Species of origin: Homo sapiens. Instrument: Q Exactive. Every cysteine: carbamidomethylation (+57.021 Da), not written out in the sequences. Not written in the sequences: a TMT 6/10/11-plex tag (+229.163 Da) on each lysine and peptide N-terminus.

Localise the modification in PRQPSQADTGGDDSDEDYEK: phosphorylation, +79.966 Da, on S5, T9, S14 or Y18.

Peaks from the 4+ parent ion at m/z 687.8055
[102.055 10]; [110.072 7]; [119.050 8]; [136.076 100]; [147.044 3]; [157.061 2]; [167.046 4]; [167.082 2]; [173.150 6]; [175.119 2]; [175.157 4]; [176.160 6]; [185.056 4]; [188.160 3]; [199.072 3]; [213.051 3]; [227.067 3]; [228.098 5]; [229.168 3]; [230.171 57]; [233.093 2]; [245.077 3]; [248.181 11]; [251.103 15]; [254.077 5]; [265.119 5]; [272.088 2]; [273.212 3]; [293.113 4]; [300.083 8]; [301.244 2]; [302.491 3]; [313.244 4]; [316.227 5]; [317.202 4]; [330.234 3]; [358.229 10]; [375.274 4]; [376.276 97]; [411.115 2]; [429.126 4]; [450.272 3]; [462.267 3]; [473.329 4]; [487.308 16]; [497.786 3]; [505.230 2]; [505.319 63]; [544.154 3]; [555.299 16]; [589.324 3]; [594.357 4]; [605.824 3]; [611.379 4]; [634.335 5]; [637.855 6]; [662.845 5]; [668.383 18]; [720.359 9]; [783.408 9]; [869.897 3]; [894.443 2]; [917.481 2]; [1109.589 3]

The assignment to S14 agrees with y3 at 668.383 and y4 at 783.408, while the assignment to Y18 does not. The evidence from b10^2 at 634.335, b11^2 at 662.845 and b12^2 at 720.359 fits S14 and not T9. ion(s): b8^2 at 555.299, b10^2 at 634.335 and b12^2 at 720.359 | fits: S14 | does not fit: S5. The modification lies on S14, hence PRQPSQADTGGDDS[Phospho]DEDYEK.

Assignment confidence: confident, 99%
Matched peaks: 102.055 -> imm E | 136.076 -> imm Y | 227.067 -> int. DE-H2O | 230.171 -> tag ion | 245.077 -> int. DE | 265.119 -> int. YE-CO | 293.113 -> int. YE | 376.276 -> y1 | 462.267 -> b6^2 | 487.308 -> y2-H2O | 497.786 -> b7^2 | 505.319 -> y2 | 555.299 -> b8^2 | 594.357 -> b3-NH3 | 605.824 -> b9^2 | 611.379 -> b3 | 634.335 -> b10^2 | 662.845 -> b11^2 | 668.383 -> y3 | 720.359 -> b12^2 | 783.408 -> y4 | 869.897 -> b15-H3PO4^2 | 894.443 -> y5-H2O | 1109.589 -> b8